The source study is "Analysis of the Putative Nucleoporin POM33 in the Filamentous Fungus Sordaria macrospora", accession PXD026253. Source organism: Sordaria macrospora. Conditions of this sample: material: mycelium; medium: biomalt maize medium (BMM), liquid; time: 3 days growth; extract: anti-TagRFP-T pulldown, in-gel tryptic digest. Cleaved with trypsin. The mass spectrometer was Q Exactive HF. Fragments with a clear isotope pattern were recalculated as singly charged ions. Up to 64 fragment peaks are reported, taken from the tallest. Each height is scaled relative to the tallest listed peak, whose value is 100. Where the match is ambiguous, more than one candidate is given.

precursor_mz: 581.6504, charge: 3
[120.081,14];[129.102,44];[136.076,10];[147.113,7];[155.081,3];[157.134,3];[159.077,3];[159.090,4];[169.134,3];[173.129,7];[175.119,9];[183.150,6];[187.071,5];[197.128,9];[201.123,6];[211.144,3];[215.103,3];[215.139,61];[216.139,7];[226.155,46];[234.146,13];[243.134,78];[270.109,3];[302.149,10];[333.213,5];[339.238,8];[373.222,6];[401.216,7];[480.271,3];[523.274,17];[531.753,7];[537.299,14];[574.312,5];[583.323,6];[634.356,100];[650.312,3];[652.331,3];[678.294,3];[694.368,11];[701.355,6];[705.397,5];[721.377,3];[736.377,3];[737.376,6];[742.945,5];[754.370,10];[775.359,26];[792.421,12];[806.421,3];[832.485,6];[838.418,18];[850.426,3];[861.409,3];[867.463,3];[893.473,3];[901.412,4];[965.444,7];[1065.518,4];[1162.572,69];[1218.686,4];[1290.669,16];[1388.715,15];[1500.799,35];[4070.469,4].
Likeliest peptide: LELPKPGDTSAPGFVSK
How sure: 99%
Next best: none
Modified residues: none
Calculated mass: 1741.9251 Da
Precursor mass error: +2.5 ppm
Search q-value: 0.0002
Taxon: Sordaria macrospora
Measured neutral mass: 1741.929 Da
Order taken from the database: L1-E2, G7-D8, G13-F14
Explained peaks: imm F (120.08), y1-H2O (129.10), y1 (147.11), int. PG (155.08), int. SA (159.08), int. LP-CO (183.15), int. LP (211.14), a2 (215.14), int. PK (226.16), y2 (234.15), b2 (243.13), int. PGD (270.11), int. PGF (302.15), y3 (333.21), int. LPK (339.24), int. PGFV (401.22), y5 (537.30), y6 (634.36), y14(2+) (694.37), y7 (705.40), y8 (792.42), y16-H2O(2+) (806.42), y9 (893.47), y11 (1065.52), y12 (1162.57), y13 (1290.67), y15 (1500.80)